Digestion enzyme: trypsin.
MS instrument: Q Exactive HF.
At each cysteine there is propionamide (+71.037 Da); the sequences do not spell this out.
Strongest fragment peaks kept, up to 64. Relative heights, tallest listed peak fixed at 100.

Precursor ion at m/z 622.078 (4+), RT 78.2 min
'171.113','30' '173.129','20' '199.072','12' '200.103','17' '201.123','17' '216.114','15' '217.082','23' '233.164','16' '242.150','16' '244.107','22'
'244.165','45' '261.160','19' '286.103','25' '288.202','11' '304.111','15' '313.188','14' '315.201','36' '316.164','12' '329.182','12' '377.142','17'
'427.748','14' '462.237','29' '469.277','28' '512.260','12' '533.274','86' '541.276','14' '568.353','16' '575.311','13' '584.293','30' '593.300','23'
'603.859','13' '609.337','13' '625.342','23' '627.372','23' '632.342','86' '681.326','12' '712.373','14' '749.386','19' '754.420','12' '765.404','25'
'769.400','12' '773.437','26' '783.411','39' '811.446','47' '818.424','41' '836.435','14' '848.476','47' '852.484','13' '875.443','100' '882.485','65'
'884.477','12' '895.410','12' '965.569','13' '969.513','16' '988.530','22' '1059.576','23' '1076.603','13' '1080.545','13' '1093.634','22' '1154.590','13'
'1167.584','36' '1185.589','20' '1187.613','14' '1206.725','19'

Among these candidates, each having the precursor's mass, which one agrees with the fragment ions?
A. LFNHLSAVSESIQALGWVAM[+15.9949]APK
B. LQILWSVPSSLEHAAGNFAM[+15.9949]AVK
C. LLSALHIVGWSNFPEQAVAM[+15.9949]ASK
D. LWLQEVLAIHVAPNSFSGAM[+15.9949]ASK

Candidate A. How many b and y ions does each candidate match? 20 for A, 1 for B, 0 for C and 0 for D.

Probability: 99%
What each peak is: {"171.113": "internal AV", "173.129": "internal LS-CO", "199.072": "internal SE-H2O", "200.103": "internal QA", "201.123": "internal LS", "216.114": "internal GW-CO", "217.082": "internal SE", "233.164": "a2", "242.150": "internal IQ", "244.107": "internal GW", "244.165": "y2", "261.160": "b2", "286.103": "internal SES-H2O", "304.111": "internal SES", "313.188": "internal IQA", "315.201": "y3", "329.182": "internal SIQ", "462.237": "y4", "469.277": "y5-CH4SO", "512.260": "b4", "533.274": "y5", "541.276": "b10-NH3²⁺", "584.293": "b11-H2O²⁺", "593.300": "b11²⁺", "625.342": "b5", "632.342": "y6", "712.373": "b6", "749.386": "b14²⁺", "754.420": "y7-CH4SO", "765.404": "b7-H2O", "783.411": "b7", "811.446": "y8-CH4SO", "818.424": "y7", "875.443": "y8", "882.485": "b8", "969.513": "b9", "988.530": "y9", "1059.576": "y10", "1080.545": "b10-H2O", "1167.584": "b11-H2O", "1185.589": "b11", "1187.613": "y11"}